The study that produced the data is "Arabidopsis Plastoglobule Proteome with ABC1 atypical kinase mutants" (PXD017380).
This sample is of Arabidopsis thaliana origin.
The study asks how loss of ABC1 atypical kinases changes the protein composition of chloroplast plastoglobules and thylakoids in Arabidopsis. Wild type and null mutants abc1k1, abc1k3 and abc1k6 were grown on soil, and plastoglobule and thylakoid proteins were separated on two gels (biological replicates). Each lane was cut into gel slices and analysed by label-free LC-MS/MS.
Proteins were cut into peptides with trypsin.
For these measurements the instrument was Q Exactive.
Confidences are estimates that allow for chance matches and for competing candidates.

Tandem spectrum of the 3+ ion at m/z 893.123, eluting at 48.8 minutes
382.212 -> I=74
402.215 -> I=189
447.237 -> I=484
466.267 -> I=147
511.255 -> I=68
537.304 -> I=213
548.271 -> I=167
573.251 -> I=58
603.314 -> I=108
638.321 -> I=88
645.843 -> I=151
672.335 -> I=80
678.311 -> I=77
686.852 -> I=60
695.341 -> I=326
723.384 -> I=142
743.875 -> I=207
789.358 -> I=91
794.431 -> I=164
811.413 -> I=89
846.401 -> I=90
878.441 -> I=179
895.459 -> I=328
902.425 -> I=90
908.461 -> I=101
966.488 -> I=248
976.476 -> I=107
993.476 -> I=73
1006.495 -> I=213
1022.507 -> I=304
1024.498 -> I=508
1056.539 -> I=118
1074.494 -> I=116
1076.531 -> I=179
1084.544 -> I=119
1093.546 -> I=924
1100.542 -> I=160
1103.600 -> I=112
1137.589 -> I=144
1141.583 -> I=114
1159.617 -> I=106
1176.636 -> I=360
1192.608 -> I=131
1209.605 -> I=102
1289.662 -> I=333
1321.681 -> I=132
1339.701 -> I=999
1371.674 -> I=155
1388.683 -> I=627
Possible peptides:
1. GPLENLLDH[Carbamidomethyl]LDNPVANNAWAFATK: 35%
Fragment ions:
382.212 -> I=74 [NPVA internal]
402.215 -> I=189 [n/a]
447.237 -> I=484 [n/a]
466.267 -> I=147 [y4]
511.255 -> I=68 [b5]
537.304 -> I=213 [y5]
548.271 -> I=167 [n/a]
573.251 -> I=58 [n/a]
603.314 -> I=108 [n/a]
638.321 -> I=88 [n/a]
645.843 -> I=151 [n/a]
672.335 -> I=80 [n/a]
678.311 -> I=77 [n/a]
686.852 -> I=60 [n/a]
695.341 -> I=326 [n/a]
723.384 -> I=142 [y6]
743.875 -> I=207 [n/a]
789.358 -> I=91 [n/a]
794.431 -> I=164 [y7]
811.413 -> I=89 [n/a]
846.401 -> I=90 [n/a]
878.441 -> I=179 [n/a]
895.459 -> I=328 [n/a]
902.425 -> I=90 [n/a]
908.461 -> I=101 [y8]
966.488 -> I=248 [n/a]
976.476 -> I=107 [n/a]
993.476 -> I=73 [n/a]
1006.495 -> I=213 [n/a]
1022.507 -> I=304 [y9]
1024.498 -> I=508 [n/a]
1056.539 -> I=118 [n/a]
1074.494 -> I=116 [n/a]
1076.531 -> I=179 [y10-NH3]
1084.544 -> I=119 [n/a]
1093.546 -> I=924 [y10]
1100.542 -> I=160 [n/a]
1103.600 -> I=112 [n/a]
1137.589 -> I=144 [n/a]
1141.583 -> I=114 [n/a]
1159.617 -> I=106 [b10]
1176.636 -> I=360 [n/a]
1192.608 -> I=131 [y11]
1209.605 -> I=102 [n/a]
1289.662 -> I=333 [y12]
1321.681 -> I=132 [n/a]
1339.701 -> I=999 [n/a]
1371.674 -> I=155 [b12-NH3]
1388.683 -> I=627 [b12]